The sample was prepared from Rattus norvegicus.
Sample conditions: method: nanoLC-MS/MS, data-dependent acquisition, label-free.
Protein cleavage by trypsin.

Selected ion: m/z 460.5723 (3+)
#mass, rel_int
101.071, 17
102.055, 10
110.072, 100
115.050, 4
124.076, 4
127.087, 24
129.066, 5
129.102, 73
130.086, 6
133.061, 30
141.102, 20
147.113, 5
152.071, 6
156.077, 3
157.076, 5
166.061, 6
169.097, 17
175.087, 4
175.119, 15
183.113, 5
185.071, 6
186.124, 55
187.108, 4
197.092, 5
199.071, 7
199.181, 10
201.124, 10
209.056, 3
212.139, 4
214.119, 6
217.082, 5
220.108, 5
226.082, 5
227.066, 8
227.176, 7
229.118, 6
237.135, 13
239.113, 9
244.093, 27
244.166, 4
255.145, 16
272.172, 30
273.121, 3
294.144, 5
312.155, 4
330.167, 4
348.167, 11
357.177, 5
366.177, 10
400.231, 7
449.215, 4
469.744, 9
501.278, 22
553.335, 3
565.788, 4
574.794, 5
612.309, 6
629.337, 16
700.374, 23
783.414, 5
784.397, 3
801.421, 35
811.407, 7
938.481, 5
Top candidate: NVEVHTAQTQPR - 99%
Theoretical neutral mass: 1378.6953 Da
Error: -0.2 ppm
Backbone bonds with an ion: 9 of 11
Observed mass: 1378.695 Da
Order not fixed by the main ion series: N1-V2, E3-V4
Identified fragments: 101.071 imm. Q, 102.055 imm. E, 110.072 imm. H, 175.119 y1+, 186.124 a2+, 197.092 b2-NH3+, 201.124 int(VE-CO), 214.119 b2+, 229.118 int(VE), 237.135 int(VH), 239.113 int(HT), 255.145 y2-NH3+, 272.172 y2+, 348.167 int(EVH-H2O), 366.177 int(EVH), 400.231 y3+, 469.744 y8++, 501.278 y4+, 574.794 y10-H2O++, 612.309 y5-NH3+, 629.337 y5+, 700.374 y6+, 783.414 y7-H2O+, 784.397 y7-NH3+, 801.421 y7+, 938.481 y8+